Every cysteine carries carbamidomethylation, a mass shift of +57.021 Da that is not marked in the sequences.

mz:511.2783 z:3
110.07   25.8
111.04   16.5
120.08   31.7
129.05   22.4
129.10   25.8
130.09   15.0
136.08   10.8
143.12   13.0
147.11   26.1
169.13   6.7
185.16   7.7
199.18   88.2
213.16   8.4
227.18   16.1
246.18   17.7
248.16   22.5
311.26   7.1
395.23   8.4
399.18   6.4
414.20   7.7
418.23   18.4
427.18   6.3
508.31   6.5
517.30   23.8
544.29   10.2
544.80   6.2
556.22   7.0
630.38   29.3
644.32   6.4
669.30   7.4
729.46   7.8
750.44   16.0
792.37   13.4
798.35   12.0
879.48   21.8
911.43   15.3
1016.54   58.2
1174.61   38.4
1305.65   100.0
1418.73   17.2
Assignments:
mz,ion
147.11,y1
248.16,y2
395.23,y3
508.31,y4
750.44,y6
879.48,y7
1016.54,y8
544.29,y9^2
1174.61,y10
1305.65,y11
1418.73,y12
227.18,b2
129.10,y1-H2O
130.09,y1-NH3
644.32,y11-H2O^2
199.18,a2
427.18,MSAH internal
110.07,H immonium
120.08,F immonium
Best match: LIMSAHELELFTK
Confidence in the match: 0.99
Not ruled out: none in contention
Mods: none; Monoisotopic mass: 1530.8116 Da; Precursor mass error: +1.0 ppm; Backbone bonds with an ion: 11 of 12; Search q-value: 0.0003; Taxon: Nematostella vectensis; Precursor neutral mass: 1530.813 Da; Order not fixed by the main ion series: L8-E9

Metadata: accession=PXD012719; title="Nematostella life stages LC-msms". The sample under study is from Nematostella vectensis. enzyme=trypsin. Data were collected on Q Exactive. The software merged each recognised isotope cluster into one peak at charge 1.